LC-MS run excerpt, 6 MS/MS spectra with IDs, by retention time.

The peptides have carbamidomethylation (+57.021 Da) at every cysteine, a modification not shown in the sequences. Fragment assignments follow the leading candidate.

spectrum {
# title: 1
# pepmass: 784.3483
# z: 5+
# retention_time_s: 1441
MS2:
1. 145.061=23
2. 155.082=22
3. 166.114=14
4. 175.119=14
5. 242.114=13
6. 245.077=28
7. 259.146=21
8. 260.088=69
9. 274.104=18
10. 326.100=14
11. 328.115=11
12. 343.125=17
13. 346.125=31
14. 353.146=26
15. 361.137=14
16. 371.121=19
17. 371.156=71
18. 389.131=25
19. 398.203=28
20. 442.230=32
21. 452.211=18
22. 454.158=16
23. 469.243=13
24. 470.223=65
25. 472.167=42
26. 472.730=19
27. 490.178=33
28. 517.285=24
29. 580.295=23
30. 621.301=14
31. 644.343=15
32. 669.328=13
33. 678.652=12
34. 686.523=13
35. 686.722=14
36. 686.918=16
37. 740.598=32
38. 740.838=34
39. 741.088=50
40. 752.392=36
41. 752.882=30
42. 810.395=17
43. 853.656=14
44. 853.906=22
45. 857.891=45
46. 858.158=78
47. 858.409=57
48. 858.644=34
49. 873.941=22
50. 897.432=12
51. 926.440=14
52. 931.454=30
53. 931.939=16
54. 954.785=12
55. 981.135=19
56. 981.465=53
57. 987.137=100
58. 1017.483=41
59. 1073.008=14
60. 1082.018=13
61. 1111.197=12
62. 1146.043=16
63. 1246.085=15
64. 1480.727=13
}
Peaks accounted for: [(175.12, "y1+ +R"), (166.11, "y2++ +R"), (517.29, "y4+ +GE"), (259.15, "y4++"), (472.73, "y9++"), (580.30, "y11++ +SK"), (644.34, "y12++ +K"), (145.06, "b2+ +SG"), (260.09, "b3+ +D"), (389.13, "b4+ +E"), (490.18, "b5+ +T"), (926.44, "y9-H2O+"), (371.12, "b4-H2O+"), (472.17, "b5-H2O+"), (740.84, "b16-H2O++"), (361.14, "a4+"), (242.11, "internal PGS"), (274.10, "internal GSE"), (328.12, "internal DET-H2O"), (346.13, "internal DET"), (371.16, "internal PGSE"), (398.20, "internal PGDK"), (469.24, "internal PGDKA"), (470.22, "internal PGSEV")]
Likeliest peptide: SGDETPGSEVPGDKAAEEQGDDQDSEKSKPAGSDGERR
Confidence in the match: strong
PTMs: none; Intensity explained: 38%; Neutral mass: 3916.705 Da; Residues whose order the peaks leave open: S1-G2, P6-E26, S28-K29, P30-D34, G35-E36

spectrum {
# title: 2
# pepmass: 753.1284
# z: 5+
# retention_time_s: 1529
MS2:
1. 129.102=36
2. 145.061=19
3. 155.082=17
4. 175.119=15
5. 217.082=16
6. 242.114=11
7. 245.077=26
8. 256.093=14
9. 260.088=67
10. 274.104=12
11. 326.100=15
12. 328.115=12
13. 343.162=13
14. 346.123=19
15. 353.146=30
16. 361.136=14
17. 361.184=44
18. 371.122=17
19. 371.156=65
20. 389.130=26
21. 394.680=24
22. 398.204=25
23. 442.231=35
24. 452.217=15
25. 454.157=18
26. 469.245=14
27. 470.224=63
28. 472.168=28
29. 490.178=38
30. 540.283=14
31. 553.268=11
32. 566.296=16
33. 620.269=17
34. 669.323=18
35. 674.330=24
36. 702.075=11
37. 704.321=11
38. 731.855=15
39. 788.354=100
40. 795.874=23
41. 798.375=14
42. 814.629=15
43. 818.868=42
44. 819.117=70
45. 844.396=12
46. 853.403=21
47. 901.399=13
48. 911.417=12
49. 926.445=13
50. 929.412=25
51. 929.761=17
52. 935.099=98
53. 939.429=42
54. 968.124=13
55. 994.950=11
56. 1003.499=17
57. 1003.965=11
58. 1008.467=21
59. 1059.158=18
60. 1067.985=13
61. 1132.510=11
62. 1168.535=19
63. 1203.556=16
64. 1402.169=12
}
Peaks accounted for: [(175.12, "y1+ +R"), (361.18, "y3+ +GE"), (620.27, "y6+ +GSD"), (788.35, "y8+ +PA"), (394.68, "y8++"), (566.30, "y11++ +KSK"), (674.33, "y13++ +SE"), (795.87, "y15++ +QD"), (145.06, "b2+ +SG"), (260.09, "b3+ +D"), (389.13, "b4+ +E"), (490.18, "b5+ +T"), (371.12, "b4-H2O+"), (472.17, "b5-H2O+"), (361.14, "a4+"), (242.11, "internal PGS"), (256.09, "internal GSE-H2O"), (274.10, "internal GSE"), (328.12, "internal DET-H2O"), (343.16, "internal TPGS"), (346.12, "internal DET"), (371.16, "internal PGSE"), (398.20, "internal PGDK"), (469.25, "internal PGDKA"), (470.22, "internal PGSEV")]
Likeliest peptide: SGDETPGSEVPGDKAAEEQGDDQDSEKSKPAGSDGER
Confidence in the match: strong
PTMs: none; Intensity explained: 46%; Neutral mass: 3760.606 Da; Residues whose order the peaks leave open: S1-G2, P6-D22, Q23-D24, S25-E26, K27-K29, P30-A31, G32-D34, G35-E36

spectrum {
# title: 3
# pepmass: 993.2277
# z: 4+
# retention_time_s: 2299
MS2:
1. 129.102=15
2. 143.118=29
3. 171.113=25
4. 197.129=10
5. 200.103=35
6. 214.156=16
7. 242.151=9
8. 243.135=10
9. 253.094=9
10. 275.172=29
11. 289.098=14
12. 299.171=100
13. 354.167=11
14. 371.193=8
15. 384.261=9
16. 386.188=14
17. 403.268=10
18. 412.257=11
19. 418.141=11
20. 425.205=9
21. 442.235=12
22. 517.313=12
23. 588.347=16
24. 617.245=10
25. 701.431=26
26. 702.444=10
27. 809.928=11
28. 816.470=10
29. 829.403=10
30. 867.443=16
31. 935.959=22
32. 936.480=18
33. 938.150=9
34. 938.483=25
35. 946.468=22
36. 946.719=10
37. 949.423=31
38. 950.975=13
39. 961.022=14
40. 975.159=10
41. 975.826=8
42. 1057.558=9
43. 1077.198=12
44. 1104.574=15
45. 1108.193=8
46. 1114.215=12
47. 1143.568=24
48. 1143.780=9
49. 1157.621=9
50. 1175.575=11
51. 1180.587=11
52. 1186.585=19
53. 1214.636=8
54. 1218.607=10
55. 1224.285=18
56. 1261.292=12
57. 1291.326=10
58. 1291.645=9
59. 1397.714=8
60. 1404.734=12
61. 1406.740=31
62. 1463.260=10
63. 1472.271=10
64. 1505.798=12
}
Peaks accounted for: [(275.17, "y3+ +GAK"), (403.27, "y4+ +K"), (517.31, "y5+ +N"), (588.35, "y6+ +A"), (701.43, "y7+ +I"), (816.47, "y8+ +D"), (809.93, "y15++"), (867.44, "y16++ +D"), (935.96, "y17++ +H"), (171.11, "b2+ +VA"), (299.17, "b3+ +Q"), (412.26, "b4+ +L"), (129.10, "y1-H2O+"), (143.12, "a2+"), (384.26, "a4+"), (371.19, "internal QLE"), (386.19, "internal PCK"), (418.14, "internal CQE")]
Likeliest peptide: VAQLEAQCQEPCKDTVQIHDITGKDCQDIANKGAK via the M+1 peak
Confidence in the match: strong
PTMs: only the fixed ones; Intensity explained: 38%; Neutral mass: 3968.882 Da (M+1 peak); Residues whose order the peaks leave open: V1-A2, E5-I18, I21-Q27, G33-K35

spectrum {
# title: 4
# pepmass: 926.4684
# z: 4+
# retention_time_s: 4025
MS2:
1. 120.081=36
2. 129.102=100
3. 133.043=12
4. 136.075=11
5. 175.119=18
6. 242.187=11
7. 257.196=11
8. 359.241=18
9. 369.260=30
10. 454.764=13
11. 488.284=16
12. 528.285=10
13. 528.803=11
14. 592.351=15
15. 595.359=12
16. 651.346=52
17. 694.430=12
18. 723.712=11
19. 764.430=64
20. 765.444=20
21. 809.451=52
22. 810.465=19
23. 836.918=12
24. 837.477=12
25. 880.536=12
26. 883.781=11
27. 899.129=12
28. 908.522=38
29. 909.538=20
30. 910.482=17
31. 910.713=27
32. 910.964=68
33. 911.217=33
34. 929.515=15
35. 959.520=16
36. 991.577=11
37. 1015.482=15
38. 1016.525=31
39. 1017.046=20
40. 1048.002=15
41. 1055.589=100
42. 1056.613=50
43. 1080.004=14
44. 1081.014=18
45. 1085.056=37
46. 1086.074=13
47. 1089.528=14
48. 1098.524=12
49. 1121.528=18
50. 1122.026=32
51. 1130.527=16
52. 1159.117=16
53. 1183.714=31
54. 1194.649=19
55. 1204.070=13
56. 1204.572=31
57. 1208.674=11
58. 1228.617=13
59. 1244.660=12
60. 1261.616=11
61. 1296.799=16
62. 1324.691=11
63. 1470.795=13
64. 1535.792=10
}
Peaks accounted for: [(175.12, "y1+ +R"), (359.24, "y3+ +IA"), (488.28, "y4+ +E"), (651.35, "y5+ +Y"), (764.43, "y6+ +L"), (1055.59, "y8+ +KY"), (592.35, "y9++ +K"), (837.48, "y13++"), (1016.53, "y16++ +DNE"), (1085.06, "y17++ +H"), (723.71, "y17+++"), (369.26, "b3+ +LVR"), (595.36, "b5+ +PE"), (694.43, "b6+ +V"), (809.45, "b7+ +D"), (908.52, "b8+ +V"), (454.76, "b8++"), (528.29, "b9++ +M(+15.99)"), (910.48, "y7-NH3+"), (242.19, "internal LK"), (257.20, "internal KK"), (120.08, "imm(F)"), (133.04, "imm(C(cam))"), (136.08, "imm(Y)")]
Likeliest peptide: LVRPEVDVM(+15.99)CTAFHDNEETFLKKYLYEIAR
Confidence in the match: strong
PTMs: oxidation on M9; Intensity explained: 43%; Neutral mass: 3701.844 Da; Residues whose order the peaks leave open: L1-R3, P4-E5, C10-F13, D15-E17, E18-L21, K23-Y24, I28-A29

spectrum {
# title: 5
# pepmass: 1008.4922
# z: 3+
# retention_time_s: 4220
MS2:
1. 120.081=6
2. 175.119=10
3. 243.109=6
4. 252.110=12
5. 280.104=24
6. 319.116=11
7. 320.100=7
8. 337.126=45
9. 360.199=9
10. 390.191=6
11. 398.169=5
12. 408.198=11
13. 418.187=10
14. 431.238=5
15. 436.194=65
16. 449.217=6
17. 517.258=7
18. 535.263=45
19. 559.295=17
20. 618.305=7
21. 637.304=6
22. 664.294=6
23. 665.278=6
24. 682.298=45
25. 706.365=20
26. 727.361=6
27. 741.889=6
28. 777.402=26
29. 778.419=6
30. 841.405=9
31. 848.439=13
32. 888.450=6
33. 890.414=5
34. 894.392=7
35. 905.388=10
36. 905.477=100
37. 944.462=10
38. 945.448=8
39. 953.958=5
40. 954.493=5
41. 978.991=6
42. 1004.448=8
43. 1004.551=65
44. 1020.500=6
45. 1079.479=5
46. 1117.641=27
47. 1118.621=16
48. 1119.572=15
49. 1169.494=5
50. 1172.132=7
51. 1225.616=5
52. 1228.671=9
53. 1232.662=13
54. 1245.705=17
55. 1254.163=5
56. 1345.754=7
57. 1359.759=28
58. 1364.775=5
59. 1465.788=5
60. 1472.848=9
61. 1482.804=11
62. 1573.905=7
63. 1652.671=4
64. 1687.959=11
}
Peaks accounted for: [(175.12, "y1+ +R"), (360.20, "y3+ +GQ"), (431.24, "y4+ +A"), (559.30, "y6+ +GA"), (706.37, "y7+ +F"), (777.40, "y8+ +A"), (848.44, "y9+ +A"), (682.30, "b6+"), (778.42, "y16-H2O++"), (664.29, "b6-H2O+"), (665.28, "b6-NH3+"), (398.17, "internal PDAN"), (120.08, "imm(F)")]
Likeliest peptide: (+43.01)-N(+0.98)HGVVMPDANKENTLNQLVGAAFGAAGQR
Confidence in the match: strong
PTMs: carbamylation on the N-terminus and deamidation on N1; Intensity explained: 19%; Neutral mass: 3022.455 Da; Residues whose order the peaks leave open: N1-M6, P7-G20, G24-A25, G27-Q28

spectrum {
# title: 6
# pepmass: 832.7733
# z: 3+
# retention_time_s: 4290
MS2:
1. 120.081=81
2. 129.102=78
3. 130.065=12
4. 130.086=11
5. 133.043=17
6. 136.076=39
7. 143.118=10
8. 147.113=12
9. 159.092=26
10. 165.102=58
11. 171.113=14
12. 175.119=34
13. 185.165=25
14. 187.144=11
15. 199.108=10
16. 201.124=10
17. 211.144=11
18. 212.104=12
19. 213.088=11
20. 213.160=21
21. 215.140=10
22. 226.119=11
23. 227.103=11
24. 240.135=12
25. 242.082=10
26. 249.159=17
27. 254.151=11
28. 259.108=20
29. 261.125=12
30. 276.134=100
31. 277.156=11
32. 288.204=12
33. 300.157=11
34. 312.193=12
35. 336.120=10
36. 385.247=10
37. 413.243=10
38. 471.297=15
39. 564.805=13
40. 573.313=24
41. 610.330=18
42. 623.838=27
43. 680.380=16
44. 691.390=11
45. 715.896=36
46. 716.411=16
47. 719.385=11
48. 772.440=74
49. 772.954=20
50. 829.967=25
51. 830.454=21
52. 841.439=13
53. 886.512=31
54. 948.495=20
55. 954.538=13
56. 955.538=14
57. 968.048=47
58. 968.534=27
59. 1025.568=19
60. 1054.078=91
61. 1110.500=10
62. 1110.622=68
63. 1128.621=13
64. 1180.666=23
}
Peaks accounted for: [(175.12, "y1+ +R"), (610.33, "y6+"), (573.31, "y11++"), (623.84, "y12++ +T"), (680.38, "y13++ +I"), (715.90, "y14++ +A"), (772.44, "y15++ +I"), (276.13, "b2+ +FQ"), (564.81, "y11-NH3++"), (259.11, "b2-NH3+"), (300.16, "internal DIA"), (312.19, "internal ITP"), (336.12, "internal GDY"), (413.24, "internal LDIA"), (120.08, "imm(F)"), (136.08, "imm(Y)")]
Likeliest peptide: FQIGDYLDIAITPPNRAPPPSGR via the M+1 peak
Confidence in the match: strong
PTMs: none; Intensity explained: 35%; Neutral mass: 2495.298 Da (M+1 peak); Residues whose order the peaks leave open: F1-Q2, I3-D8, P13-A17, P18-G22

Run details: The sample material stems from Homo sapiens. Conditions of this sample: clinical group: histologically normal; time: fetal; material: gut; extract: basic reversed-phase peptide fractionation; method: basic reversed-phase fractionation, LTQ Orbitrap Elite; fraction: 02. Enzymatic digestion was performed using trypsin. Tandem mass spectra were obtained by HCD.